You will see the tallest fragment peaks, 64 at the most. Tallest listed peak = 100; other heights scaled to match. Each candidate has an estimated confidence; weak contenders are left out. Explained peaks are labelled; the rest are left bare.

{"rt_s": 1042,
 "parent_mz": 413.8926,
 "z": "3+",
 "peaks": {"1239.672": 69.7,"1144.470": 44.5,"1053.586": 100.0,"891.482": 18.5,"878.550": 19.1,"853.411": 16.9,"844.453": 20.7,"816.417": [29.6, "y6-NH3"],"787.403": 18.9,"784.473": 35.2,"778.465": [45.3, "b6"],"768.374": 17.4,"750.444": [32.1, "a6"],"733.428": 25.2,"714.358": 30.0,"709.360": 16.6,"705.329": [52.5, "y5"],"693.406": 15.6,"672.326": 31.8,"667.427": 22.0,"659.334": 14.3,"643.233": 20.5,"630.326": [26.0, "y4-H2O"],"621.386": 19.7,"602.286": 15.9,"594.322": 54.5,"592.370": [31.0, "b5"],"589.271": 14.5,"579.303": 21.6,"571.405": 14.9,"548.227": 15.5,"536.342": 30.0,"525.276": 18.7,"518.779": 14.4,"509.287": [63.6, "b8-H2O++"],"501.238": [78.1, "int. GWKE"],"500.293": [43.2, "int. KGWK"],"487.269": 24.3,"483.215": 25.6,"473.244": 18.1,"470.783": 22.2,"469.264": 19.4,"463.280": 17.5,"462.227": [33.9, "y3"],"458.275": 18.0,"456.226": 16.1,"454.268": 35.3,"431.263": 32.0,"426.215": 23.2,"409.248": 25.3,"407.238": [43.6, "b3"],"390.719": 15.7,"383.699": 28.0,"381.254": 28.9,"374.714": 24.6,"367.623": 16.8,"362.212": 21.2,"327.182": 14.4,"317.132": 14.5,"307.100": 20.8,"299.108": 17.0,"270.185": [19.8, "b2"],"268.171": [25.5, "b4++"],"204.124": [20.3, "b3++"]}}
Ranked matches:
1) RIHKGWKEW	very strong
Elemental formula: C59H86N18O12
Monoisotopic mass: 1238.6673 Da
Mass error: -9.1 ppm
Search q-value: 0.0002
Protein: Probable G-protein coupled receptor 132 (GPR132, Q9UNW8)
Neutral mass: 1238.656 Da

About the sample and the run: The sample derives from Homo sapiens. Data were acquired on peptides that had not been treated with a protease. Data were collected on Bruker Daltonics timsTOF series.